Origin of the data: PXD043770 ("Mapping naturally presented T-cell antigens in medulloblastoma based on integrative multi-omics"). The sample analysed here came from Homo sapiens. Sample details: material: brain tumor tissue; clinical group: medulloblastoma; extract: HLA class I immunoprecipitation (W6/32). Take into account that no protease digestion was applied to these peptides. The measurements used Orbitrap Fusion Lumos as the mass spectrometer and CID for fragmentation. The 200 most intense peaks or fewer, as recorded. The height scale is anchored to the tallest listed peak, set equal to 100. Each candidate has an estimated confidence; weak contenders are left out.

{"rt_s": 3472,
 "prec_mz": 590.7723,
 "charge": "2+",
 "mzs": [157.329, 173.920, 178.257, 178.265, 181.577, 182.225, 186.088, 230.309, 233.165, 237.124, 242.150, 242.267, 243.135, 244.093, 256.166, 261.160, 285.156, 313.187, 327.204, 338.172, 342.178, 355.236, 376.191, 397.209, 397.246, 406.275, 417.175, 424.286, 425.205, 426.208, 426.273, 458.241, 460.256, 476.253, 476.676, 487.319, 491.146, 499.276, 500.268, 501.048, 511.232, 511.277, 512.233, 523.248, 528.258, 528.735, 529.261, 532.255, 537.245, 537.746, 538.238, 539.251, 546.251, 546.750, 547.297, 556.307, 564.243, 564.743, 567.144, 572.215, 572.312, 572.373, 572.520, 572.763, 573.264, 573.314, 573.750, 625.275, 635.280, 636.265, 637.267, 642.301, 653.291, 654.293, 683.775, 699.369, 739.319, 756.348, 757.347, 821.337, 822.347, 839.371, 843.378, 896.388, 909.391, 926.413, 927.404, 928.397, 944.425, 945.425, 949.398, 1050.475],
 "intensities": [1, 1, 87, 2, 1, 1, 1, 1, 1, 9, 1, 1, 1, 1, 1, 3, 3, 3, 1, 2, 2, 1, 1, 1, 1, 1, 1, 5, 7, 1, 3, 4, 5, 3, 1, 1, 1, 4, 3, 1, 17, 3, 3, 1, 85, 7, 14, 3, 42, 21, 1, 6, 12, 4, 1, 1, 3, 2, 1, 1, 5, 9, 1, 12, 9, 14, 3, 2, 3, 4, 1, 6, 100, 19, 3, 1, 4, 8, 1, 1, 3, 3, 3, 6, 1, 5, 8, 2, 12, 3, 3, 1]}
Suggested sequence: ANVGWNNSTFA (confidence 0.99)
Modifications: none
Monoisotopic mass: 1179.5309 Da
Taxon: Homo sapiens
Order taken from the database: A1-N2, F10-A11
Interpreted peaks: 186.088 = b2, 237.124 = y2, 285.156 = b3, 338.172 = y3, 342.178 = b4, 417.175 = int NNST, 425.205 = y4, 426.208 = y4 13C, 511.232 = b5-NH3, 512.233 = b5-NH3 13C, 528.258 = b5, 529.261 = b5 13C, 539.251 = y5, 625.275 = b6-NH3, 635.280 = y6-H2O, 636.265 = y6-NH3, 637.267 = y6-NH3 13C, 642.301 = b6, 653.291 = y6, 654.293 = y6 13C, 739.319 = b7-NH3, 756.348 = b7, 757.347 = b7 13C, 822.347 = y7-NH3, 839.371 = y7, 843.378 = b8, 896.388 = y8, 926.413 = b9-H2O, 927.404 = b9-NH3, 944.425 = b9, 945.425 = b9 13C